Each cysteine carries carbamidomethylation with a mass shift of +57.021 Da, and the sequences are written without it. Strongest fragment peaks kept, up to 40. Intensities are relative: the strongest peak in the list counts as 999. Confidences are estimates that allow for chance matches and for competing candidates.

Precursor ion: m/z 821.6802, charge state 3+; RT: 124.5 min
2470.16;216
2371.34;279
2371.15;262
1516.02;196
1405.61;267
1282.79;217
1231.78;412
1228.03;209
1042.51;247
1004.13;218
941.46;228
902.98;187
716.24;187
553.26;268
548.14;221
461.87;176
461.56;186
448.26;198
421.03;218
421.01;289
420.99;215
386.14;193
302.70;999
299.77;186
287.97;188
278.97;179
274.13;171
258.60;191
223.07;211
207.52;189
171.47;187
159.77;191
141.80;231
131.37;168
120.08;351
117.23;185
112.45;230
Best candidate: (pyro)-QGS(ph)PDQVSPVSEM(ox)TSTSLYQDK
Assignment confidence: doubtful
Alternatives: (pyro)-QGSPDQVS(ph)PVSEM(ox)TSTSLYQDK - doubtful
Observed mass: 2462.019 Da
Peak annotations, taking the likeliest candidate:
b5: 548.14
y4: 553.26
y8: 941.46
y9: 1042.51
y12: 1405.61

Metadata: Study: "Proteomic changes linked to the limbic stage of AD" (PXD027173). Derived from Homo sapiens. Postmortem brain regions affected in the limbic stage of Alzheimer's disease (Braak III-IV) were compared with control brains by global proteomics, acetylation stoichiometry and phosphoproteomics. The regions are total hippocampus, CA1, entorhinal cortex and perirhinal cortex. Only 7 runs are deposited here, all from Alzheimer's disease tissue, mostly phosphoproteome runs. Sample details: material: brain tissue, CA1 field of hippocampus; clinical group: Alzheimer's disease (Braak stage III-IV); extract: Fe(III)-IMAC phosphopeptide enrichment. Proteins were cut into peptides with trypsin. Mass spectrometer: Q Exactive HF. Fragmentation method: HCD.